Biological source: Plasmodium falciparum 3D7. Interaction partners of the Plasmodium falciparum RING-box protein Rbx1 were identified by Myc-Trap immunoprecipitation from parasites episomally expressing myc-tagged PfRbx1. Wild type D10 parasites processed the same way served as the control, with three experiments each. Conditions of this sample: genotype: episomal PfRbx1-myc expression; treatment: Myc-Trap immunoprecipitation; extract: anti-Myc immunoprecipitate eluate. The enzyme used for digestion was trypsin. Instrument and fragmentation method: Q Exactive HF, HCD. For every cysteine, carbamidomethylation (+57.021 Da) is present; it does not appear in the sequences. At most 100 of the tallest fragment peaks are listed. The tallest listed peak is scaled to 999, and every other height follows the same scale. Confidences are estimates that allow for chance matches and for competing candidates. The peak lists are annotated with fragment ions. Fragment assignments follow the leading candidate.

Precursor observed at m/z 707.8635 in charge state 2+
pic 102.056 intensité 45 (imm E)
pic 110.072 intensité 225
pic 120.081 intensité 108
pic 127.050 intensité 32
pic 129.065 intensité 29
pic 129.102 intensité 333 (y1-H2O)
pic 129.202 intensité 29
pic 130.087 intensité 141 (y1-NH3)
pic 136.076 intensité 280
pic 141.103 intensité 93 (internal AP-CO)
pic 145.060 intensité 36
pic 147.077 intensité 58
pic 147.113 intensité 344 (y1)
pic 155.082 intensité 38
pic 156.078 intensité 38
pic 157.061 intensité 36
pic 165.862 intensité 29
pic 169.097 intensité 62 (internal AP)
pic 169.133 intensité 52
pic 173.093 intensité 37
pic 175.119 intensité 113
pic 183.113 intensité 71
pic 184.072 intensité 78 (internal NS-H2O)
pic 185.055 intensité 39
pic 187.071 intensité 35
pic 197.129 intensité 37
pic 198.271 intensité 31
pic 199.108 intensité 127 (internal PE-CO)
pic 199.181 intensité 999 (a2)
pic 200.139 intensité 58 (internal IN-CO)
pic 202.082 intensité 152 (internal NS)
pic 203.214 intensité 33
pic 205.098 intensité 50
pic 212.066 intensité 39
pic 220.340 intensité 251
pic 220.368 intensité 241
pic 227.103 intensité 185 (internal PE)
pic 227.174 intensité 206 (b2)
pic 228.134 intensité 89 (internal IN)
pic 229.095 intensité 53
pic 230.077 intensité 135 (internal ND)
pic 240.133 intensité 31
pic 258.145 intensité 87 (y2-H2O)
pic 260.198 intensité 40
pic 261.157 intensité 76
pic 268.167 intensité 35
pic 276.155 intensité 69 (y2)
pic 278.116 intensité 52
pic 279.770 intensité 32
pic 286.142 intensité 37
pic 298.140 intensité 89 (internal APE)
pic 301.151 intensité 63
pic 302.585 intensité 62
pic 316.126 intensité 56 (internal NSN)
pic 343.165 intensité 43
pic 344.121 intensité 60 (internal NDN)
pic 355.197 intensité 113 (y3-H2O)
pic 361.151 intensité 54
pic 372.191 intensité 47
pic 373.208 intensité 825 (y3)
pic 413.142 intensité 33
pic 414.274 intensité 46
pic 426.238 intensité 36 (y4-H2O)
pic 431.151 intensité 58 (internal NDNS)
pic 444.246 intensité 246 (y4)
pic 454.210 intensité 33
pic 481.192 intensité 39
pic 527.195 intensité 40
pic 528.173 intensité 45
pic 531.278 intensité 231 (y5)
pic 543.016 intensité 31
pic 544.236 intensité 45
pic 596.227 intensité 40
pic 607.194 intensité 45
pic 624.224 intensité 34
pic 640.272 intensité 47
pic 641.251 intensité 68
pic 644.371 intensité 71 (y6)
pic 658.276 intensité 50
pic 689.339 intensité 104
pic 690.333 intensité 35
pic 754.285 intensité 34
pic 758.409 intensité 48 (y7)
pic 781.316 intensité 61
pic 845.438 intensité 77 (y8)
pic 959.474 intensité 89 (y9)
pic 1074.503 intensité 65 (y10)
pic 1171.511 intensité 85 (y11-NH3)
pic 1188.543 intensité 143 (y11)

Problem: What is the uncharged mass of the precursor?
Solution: 1413.712 Da, i.e. (m/z − 1.00728) × 2.

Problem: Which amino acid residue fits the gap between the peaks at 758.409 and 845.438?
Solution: The interval measures 87.029 and matches serine (S), residue mass 87.032.

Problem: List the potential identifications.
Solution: {"IINDNSNLSAPEK": "99%"}